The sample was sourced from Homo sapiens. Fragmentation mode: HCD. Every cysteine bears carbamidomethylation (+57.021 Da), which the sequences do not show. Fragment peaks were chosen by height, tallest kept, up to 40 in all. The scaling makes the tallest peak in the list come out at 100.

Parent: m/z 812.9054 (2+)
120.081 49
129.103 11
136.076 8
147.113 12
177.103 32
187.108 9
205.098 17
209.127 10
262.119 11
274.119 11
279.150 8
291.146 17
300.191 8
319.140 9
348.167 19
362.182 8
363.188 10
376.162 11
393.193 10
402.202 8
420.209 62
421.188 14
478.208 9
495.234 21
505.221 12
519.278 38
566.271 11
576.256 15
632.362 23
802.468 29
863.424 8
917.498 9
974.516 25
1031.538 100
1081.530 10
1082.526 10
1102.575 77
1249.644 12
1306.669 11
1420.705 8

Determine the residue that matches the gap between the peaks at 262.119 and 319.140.
They sit 57.021 apart, and that matches glycine (G) (residue mass 57.021).

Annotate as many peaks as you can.
147.113 [y1], 363.188 [y3], 420.209 [y4], 519.278 [y5], 632.362 [y6], 802.468 [y8], 917.498 [y9], 974.516 [y10], 1031.538 [y11], 1102.575 [y12], 1249.644 [y13], 1306.669 [y14], 1420.705 [y16], 205.098 [b2], 262.119 [b3], 319.140 [b4], 376.162 [b5], 129.103 [y1-H2O], 402.202 [y4-H2O], 505.221 [b6-H2O], 576.256 [b7-H2O], 177.103 [a2], 291.146 [a4], 348.167 [a5], 120.081 [Imm-F]

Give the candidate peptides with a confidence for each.
GFGGGFAGGDGLLVGSEK (0.99)

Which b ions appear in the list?
b2, b3, b4 and b5.

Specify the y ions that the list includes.
y1, y3, y4, y5, y6, y8, y9, y10, y11, y12, y13, y14 and y16.

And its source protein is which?
Keratin, type I cytoskeletal 14 (KRT14, P02533), residues 99 to 116 (not unique: other genes encoding it, 1).